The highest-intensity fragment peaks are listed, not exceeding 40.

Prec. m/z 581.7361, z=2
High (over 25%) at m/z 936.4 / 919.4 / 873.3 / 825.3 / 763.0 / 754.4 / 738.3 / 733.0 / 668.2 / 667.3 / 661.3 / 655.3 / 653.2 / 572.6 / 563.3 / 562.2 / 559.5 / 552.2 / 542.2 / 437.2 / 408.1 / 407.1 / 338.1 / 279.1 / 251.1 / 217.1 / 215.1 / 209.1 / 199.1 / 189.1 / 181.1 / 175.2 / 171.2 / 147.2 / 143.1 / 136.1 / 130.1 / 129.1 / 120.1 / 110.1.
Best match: [-17.0265]-QPESADDFDR (very strong, 99%)
Precursor error: +0.2 ppm; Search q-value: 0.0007; Protein's organism: Homo sapiens
Assigned peaks:
175.2 y1
437.2 y3
552.2 y4
667.3 y5
738.3 y6
825.3 y7
209.1 b2
338.1 b3
873.3 b8
407.1 b4-H2O
408.1 b4-NH3
181.1 a2
572.6 precursor-H2O++
120.1 immonium F
668.2 y5 isotope

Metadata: Derived from Homo sapiens. Experimental condition: treatment: Myc-Trap pull-down (bait ONECUT2-myc); extract: Myc-Trap immunoprecipitate, in-gel tryptic digest. Proteolysis was carried out with trypsin. Instrument of acquisition: Orbitrap Fusion Lumos. Fragment m/z values are accurate only to about 0.5.